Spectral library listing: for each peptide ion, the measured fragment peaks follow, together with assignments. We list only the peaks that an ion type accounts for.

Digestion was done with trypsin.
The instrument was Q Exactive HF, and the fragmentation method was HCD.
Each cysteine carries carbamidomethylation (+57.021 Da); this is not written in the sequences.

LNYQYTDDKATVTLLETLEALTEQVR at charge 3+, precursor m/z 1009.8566
101.071(10) "Imm-Q" / 136.076(26) "Imm-Y" / 175.119(46) "y1" / 187.144(17) "TL-CO internal" / 215.139(26) "TL internal" / 227.176(9) "LL internal" / 228.134(56) "b2" / 243.133(16) "LE internal"
274.188(17) "y2" / 292.129(17) "YQ internal" / 326.171(18) "LET-H2O internal" / 344.182(13) "LET internal" / 391.197(17) "b3" / 402.246(26) "y3" / 519.255(12) "b4" / 531.289(38) "y4"
632.337(65) "y5" / 682.319(8) "b5" / 745.421(49) "y6" / 748.356(17) "b13-H2O++" / 804.906(10) "b14-H2O++" / 805.400(12) "b14-H2O++ 13C" / 816.458(70) "y7" / 927.492(12) "y8-H2O"
945.499(100) "y8" / 976.482(9) "b17-H2O++" / 1058.584(34) "y9" / 1159.629(41) "y10" / 1270.666(10) "y11-H2O" / 1288.668(35) "y11" / 1401.758(14) "y12" / 1412.671(9) "b12"
ID confidence: almost certain